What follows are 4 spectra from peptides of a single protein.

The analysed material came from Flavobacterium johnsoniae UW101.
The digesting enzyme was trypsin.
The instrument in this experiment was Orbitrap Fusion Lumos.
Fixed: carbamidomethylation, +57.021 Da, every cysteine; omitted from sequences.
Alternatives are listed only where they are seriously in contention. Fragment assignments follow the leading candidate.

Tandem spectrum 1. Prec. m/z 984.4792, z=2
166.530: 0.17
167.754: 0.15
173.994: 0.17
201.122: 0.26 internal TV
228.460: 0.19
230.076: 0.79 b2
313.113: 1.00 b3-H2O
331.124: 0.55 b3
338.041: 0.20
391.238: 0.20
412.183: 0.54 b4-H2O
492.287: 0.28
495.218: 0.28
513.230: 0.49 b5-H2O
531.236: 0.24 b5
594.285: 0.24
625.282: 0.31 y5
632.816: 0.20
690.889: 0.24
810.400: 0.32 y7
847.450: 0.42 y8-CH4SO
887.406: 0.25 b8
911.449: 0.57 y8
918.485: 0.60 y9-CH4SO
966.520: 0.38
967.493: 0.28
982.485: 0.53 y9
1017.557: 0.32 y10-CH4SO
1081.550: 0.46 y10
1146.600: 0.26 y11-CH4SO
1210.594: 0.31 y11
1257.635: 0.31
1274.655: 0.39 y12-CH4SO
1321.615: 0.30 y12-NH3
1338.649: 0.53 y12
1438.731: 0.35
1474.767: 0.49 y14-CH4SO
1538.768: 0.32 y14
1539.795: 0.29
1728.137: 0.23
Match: NDTVTVQEVATGKTETM(+15.99)K (secure)

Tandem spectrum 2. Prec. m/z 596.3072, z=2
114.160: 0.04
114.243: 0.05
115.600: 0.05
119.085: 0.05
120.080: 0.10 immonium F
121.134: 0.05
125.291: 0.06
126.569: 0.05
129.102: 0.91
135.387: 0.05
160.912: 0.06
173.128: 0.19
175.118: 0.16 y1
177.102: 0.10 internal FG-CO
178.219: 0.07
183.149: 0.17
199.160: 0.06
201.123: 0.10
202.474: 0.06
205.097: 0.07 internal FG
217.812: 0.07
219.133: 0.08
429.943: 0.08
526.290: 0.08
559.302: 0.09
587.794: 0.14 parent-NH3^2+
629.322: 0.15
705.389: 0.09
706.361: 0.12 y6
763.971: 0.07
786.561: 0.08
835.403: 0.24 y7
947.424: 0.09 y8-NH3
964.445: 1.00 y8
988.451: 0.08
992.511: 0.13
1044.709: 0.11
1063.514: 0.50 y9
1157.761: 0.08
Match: KVEENNFGVR (secure)

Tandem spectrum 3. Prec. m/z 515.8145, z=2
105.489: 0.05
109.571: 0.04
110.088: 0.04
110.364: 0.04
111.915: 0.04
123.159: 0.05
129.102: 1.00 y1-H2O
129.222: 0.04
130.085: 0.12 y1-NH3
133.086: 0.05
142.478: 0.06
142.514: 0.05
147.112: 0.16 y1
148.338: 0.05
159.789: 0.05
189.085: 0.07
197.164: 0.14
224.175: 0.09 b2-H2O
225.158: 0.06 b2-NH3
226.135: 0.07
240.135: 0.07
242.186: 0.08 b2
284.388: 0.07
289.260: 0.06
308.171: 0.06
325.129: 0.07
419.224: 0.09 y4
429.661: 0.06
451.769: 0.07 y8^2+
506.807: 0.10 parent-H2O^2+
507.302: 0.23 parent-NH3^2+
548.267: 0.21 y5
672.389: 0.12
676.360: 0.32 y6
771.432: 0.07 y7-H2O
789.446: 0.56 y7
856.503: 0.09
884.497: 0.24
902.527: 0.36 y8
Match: KLIKEGNTK (secure)

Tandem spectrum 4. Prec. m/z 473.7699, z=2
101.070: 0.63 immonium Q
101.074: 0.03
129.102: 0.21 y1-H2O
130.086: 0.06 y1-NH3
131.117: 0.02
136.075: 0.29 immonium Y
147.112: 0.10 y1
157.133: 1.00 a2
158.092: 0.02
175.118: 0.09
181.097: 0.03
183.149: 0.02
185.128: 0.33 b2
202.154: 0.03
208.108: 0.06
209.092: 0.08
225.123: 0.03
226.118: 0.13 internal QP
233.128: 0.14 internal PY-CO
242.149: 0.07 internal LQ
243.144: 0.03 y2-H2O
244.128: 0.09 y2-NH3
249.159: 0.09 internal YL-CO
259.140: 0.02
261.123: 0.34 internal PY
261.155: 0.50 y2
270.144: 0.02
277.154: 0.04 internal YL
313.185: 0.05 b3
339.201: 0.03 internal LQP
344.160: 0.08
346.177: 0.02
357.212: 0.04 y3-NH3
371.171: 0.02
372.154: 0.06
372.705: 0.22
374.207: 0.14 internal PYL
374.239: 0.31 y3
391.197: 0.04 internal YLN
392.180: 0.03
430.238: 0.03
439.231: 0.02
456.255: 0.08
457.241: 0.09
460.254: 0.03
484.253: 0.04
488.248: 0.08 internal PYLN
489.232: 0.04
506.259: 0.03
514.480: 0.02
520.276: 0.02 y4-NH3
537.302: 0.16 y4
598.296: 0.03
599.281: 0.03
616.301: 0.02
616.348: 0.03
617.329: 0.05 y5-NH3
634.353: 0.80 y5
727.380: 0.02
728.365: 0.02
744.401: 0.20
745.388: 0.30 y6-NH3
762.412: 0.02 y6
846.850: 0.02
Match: ALQPYLNK (secure)

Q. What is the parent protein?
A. Protein translocase subunit SecA (secA, A5F9W6).

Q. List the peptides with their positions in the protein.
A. ALQPYLNK (22-29), KLIKEGNTK (355-363), KVEENNFGVR (784-793), NDTVTVQEVATGKTETMK (1080-1097).

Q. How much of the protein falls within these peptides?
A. Coverage by residue: 45 of 1114 (4%).